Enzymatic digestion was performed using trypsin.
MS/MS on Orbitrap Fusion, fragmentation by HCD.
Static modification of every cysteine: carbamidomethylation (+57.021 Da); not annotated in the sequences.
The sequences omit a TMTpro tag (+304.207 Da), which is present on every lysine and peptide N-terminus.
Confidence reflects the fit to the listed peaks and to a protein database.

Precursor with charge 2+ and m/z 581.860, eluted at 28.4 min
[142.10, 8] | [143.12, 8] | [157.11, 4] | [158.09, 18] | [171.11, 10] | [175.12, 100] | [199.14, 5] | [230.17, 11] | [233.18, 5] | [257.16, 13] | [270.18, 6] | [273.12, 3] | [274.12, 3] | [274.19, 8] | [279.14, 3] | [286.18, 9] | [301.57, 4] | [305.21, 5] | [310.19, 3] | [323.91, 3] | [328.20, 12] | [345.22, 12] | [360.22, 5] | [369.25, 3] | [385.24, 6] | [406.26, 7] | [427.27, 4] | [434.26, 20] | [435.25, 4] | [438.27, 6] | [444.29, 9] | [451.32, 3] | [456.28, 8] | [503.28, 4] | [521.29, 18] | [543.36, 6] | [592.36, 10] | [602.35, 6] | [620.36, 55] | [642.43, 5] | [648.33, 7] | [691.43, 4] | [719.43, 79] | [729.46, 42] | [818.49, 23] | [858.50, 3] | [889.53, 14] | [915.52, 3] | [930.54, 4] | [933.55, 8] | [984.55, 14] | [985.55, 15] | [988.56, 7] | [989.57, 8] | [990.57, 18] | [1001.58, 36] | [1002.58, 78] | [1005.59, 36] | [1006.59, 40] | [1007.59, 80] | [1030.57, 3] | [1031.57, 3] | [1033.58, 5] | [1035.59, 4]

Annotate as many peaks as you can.
175.12 y1 +R, 274.19 y2 +V, 345.22 y3 +A, 444.29 y4 +V, 543.36 y5 +V, 642.43 y6 +V, 729.46 y7 +S, 434.26 b1 +E, 521.29 b2 +S, 620.36 b3 +V, 719.43 b4 +V, 818.49 b5 +V, 889.53 b6 +A, 157.11 y1-H2O, 158.09 y1-NH3, 257.16 y2-NH3, 328.20 y3-NH3, 427.27 y4-NH3, 503.28 b2-H2O, 602.35 b3-H2O, 406.26 a1, 592.36 a3, 691.43 a4, 143.12 int(VA-CO), 171.11 int(VA), 199.14 int(VV), 270.18 int(VVA), 286.18 int(SVV), 369.25 int(VVVA), 385.24 int(SVVV), 305.21 whole tag

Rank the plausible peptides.
1) ESVVVAVR | firm, 99%

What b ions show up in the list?
b1, b2, b3, b4, b5 and b6.

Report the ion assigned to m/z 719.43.
m/z: 719.43 | Ion: b4 | Description: the first 4 residues (ESVV), charge 1+

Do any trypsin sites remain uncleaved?
No site was missed.

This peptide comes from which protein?
Diacylglycerol lipase-beta (Daglb, P0C1S9), residues 367 to 374.